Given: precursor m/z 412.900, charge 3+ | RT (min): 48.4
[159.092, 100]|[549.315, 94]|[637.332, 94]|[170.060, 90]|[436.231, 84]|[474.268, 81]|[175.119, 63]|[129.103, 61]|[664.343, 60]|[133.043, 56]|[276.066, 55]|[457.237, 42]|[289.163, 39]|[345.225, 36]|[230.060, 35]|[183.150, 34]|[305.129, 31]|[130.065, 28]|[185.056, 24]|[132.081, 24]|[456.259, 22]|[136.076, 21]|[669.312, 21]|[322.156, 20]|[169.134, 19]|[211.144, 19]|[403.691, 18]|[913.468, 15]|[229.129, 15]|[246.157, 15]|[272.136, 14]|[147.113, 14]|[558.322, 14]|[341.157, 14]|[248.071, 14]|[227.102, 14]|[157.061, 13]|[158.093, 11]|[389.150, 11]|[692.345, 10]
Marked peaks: y_1-H2O = 129.103, y_1 = 147.113, a_2 = 183.150, b_2 = 211.144, y_8²⁺ = 457.237, y_5 = 558.322, y_8 = 913.468
Possible identities:
1) LPLPEEPEKGK	fairly high
PTMs: none; Share of listed intensity explained: 14%; Bond coverage: 4 of 10

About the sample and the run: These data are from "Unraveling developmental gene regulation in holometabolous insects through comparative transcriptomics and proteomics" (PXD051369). This sample is of Bombyx mori origin. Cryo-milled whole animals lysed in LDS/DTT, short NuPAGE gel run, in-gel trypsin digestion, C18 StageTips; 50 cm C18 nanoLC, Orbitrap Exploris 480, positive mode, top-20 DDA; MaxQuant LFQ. Sample details: material: whole animal; time: pupa, day 3 post-pupation; stage: pupa. The peptides come from proteins digested with trypsin. Instrument = Orbitrap Exploris 480; fragmentation = HCD.